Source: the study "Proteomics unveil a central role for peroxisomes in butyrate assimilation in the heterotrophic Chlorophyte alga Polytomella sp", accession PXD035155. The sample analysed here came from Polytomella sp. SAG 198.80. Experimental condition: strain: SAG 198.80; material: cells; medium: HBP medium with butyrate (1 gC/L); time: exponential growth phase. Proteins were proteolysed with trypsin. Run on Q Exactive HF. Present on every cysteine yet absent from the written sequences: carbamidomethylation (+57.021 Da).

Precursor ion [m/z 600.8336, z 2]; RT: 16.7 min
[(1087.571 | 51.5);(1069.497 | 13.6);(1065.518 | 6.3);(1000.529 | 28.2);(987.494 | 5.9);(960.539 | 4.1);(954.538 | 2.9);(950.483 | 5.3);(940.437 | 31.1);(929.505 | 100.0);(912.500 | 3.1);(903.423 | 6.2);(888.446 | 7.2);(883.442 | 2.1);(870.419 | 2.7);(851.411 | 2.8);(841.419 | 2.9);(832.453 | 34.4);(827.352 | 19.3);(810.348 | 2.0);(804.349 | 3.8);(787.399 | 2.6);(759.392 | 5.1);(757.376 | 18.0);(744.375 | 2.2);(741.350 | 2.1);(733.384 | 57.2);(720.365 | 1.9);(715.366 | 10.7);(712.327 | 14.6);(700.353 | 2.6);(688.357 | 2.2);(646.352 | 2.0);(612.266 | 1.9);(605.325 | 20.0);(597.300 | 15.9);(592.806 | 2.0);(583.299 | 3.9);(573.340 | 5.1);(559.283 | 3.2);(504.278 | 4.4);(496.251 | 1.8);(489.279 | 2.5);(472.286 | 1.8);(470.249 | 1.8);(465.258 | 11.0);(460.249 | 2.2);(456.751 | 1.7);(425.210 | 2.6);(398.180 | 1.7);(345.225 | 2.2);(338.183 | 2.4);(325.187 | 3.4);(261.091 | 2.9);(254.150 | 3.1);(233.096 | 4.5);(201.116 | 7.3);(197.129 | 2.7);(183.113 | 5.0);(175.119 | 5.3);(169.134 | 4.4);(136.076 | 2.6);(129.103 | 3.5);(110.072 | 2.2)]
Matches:
- ISAPVQTSLER | 0.99
Formula: C51H89N15O18; Monoisotopic mass: 1199.6510 Da; Precursor mass error: +1.4 ppm; Backbone bonds with an ion: 7 of 10; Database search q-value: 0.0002
Ions assigned: internal-PV-CO = 169.134 | y1 = 175.119 | b2-H2O = 183.113 | internal-PV = 197.129 | b3-H2O = 254.150 | internal-PVQ = 325.187 | y8^2 = 465.258 | y4 = 504.278 | y5 = 605.325 | y6 = 733.384 | y7 = 832.453 | y8 = 929.505 | y10 = 1087.571
Further peaks fit a co-eluting peptide: MELDDTASYR (2+, m/z 600.76): b2 = 261.091 | y2 = 338.183 | y4 = 496.251 | y5 = 597.300 | y6 = 712.327 | y7 = 827.352 | y8 = 940.437